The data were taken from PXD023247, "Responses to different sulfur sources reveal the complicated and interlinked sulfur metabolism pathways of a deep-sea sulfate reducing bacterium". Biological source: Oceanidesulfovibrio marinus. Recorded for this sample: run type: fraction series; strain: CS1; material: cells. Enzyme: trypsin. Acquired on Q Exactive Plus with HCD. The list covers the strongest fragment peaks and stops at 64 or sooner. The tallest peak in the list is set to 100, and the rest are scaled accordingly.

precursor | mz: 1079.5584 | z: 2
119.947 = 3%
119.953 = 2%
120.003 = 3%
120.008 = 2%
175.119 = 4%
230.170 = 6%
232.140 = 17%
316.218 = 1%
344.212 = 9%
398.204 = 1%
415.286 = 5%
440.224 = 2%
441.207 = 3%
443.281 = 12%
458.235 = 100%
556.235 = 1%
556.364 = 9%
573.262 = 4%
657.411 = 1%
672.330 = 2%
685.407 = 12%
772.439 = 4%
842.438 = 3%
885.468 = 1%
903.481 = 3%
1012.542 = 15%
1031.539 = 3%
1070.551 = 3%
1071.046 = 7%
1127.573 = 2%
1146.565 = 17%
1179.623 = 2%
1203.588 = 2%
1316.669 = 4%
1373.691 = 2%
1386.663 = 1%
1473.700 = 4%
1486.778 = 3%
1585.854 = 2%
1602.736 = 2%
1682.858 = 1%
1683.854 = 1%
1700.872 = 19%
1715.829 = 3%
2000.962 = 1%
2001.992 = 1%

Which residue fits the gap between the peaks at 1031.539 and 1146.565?
The gap amounts to 115.026; the matching residue is aspartate (D) at residue mass 115.027.

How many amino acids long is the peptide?
It contains 18 residues.

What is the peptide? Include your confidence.
(tmt)-NVLESMQDGLGIVDPEGR
Confidence: 0.99

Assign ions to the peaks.
175.12 y1
232.14 y2
458.24 y4
573.26 y5
672.33 y6
842.44 y8
1012.54 y10
1127.57 y11
1386.66 y13
1473.70 y14
1602.74 y15
1715.83 y16
344.21 b1
443.28 b2
556.36 b3
685.41 b4
772.44 b5
903.48 b6
1031.54 b7
1146.57 b8
1203.59 b9
1316.67 b10
1373.69 b11
1486.78 b12
1585.85 b13
1700.87 b14
440.22 y4-H2O
441.21 y4-NH3
556.24 y5-NH3
885.47 b6-H2O
1682.86 b14-H2O
1683.85 b14-NH3
316.22 a1
415.29 a2
657.41 a4
1070.55 parent-H2O(2+)
1071.05 parent-NH3(2+)
230.17 cleaved tag

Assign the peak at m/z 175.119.
m/z 175.119 = y1; the last residue (R), charge 1+.

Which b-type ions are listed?
b1, b2, b3, b4, b5, b6, b7, b8, b9, b10, b11, b12, b13 and b14.

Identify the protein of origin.
histidine kinase (E8L03_15870, A0ABX6NKU0), residues 202 to 219 (other genes whose proteins hold it: 1).